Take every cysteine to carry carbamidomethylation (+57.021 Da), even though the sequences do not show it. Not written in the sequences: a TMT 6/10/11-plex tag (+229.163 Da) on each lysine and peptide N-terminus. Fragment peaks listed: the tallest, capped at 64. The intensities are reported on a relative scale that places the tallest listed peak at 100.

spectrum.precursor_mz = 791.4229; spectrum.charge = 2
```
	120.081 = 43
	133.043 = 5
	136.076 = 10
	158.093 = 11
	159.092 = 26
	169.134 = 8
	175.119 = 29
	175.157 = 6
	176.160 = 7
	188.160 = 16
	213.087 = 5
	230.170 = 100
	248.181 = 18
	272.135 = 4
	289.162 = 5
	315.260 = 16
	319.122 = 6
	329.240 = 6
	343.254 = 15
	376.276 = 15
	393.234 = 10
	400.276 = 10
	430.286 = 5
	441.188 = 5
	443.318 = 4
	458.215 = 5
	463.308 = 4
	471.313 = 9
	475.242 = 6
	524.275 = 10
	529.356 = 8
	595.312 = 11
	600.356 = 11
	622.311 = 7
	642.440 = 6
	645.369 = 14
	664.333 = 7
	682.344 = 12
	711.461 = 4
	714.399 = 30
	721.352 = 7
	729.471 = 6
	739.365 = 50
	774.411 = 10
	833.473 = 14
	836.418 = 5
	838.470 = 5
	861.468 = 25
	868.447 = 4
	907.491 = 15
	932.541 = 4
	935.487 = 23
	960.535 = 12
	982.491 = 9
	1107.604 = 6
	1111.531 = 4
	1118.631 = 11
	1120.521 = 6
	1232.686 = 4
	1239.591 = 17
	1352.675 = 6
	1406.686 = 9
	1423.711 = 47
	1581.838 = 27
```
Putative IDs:
  LGAENFVFWGGR - secure, 99%
PTMs: only the fixed ones | Elemental formula: C72[13C]4H109N18[15N]O18 | Theoretical neutral mass: 1580.8303 Da | Precursor error: +0.6 ppm | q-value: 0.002 | Measured neutral mass: 1580.831 Da | Residues the ladder does not order: none
Assignments: imm F (120.08), y1-NH3 (158.09), imm W (159.09), y1 (175.12), intact tag (230.17), y3-NH3 (272.14), y3 (289.16), a1 (315.26), b1 (343.25), b2 (400.28), a3 (443.32), y4-NH3 (458.22), b3 (471.31), y4 (475.24), b4 (600.36), y5 (622.31), b5 (714.40), a6 (833.47), b6 (861.47), y7 (868.45), a7 (932.54), b7 (960.54), y8 (982.49), b8 (1107.60), y9 (1111.53), y11 (1239.59), p (1581.84)

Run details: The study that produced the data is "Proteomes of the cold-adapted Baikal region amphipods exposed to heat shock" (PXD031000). Sample details: organism: Eulimnogammarus verrucosus; material: whole body; mixed conditions: heat shock (24.6 °C, 24 h), control 6 °C before and after exposition, pooled reference. Digestion was done with trypsin. The data come from Q Exactive. Note that fragments of known charge are reported as if singly charged.